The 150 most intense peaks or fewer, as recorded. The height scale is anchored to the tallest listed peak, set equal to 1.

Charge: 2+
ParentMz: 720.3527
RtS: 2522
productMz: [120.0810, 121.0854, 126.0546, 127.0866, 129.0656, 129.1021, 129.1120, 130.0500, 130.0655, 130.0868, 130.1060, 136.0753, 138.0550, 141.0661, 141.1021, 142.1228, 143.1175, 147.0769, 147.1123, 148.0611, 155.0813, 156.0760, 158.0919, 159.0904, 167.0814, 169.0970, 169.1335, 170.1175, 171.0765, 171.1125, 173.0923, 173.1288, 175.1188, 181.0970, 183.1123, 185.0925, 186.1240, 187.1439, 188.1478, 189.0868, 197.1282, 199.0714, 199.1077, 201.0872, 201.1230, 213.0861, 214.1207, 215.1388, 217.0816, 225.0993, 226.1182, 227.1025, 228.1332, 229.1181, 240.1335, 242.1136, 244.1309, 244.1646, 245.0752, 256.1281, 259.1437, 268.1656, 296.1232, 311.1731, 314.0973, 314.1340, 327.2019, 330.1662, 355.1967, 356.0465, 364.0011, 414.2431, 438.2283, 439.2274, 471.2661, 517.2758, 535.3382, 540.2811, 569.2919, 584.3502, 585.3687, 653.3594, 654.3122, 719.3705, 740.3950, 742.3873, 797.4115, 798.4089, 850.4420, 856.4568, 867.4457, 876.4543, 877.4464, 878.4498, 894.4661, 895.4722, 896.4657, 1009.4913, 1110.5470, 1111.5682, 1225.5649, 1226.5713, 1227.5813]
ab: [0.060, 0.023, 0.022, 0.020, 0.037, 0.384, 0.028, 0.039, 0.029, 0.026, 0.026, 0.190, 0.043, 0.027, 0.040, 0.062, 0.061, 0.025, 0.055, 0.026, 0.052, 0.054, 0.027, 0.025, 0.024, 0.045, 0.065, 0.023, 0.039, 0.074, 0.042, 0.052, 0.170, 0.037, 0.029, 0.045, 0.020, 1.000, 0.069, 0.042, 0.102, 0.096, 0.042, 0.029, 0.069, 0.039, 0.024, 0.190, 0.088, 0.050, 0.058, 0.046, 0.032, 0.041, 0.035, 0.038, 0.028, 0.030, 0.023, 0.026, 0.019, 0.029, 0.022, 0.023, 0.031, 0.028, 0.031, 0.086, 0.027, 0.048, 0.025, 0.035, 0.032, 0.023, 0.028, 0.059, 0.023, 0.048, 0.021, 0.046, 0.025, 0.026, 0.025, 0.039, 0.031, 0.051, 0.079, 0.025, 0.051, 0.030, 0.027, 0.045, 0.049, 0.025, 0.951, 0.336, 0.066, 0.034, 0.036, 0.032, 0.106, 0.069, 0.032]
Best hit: TIDTDPGSLTYTR
Match probability: 0.99
Calculated monoisotopic mass: 1438.6940 Da
Intensity explained: 63%
Cleavages seen: 9 of 12
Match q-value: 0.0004
Termini: one end was not made by the enzyme
Stretches of unproven order: T1-I2, T10-T12
Peak annotations: 127.0866: PG-CO internal; 129.1120: R immonium; 136.0753: Y immonium; 155.0813: PG internal; 158.0919: y1-NH3; 173.1288: SL-CO internal; 175.1188: y1; 183.1123: SL-H2O internal; 185.0925: DP-CO internal; 187.1439: a2; 188.1478: a2 isotope; 189.0868: DT-CO internal; 197.1282: b2-H2O; 199.0714: DT-H2O internal; 201.1230: SL internal; 213.0861: DP internal; 215.1388: b2; 217.0816: DT internal; 229.1181: ID internal; 242.1136: PGS internal; 259.1437: y2-NH3; 296.1232: TDP-H2O internal; 314.1340: TDP internal; 330.1662: b3; 355.1967: PGSL internal; 540.2811: y4; 653.3594: y5; 740.3950: y6; 797.4115: y7; 798.4089: y7 isotope; 876.4543: y8-H2O; 877.4464: y8-NH3; 878.4498: y8-NH3 isotope; 894.4661: y8; 895.4722: y8 isotope; 1009.4913: y9; 1110.5470: y10; 1225.5649: y11; 1226.5713: y11 isotope; 1227.5813: y11 2nd isotope

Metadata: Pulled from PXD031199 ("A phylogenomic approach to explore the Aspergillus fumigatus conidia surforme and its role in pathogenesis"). Sample conditions: material: conidial surface peptides (trypsin shaving); medium: potato dextrose agar. Cleaved with trypsin. MS instrument: Q Exactive HF.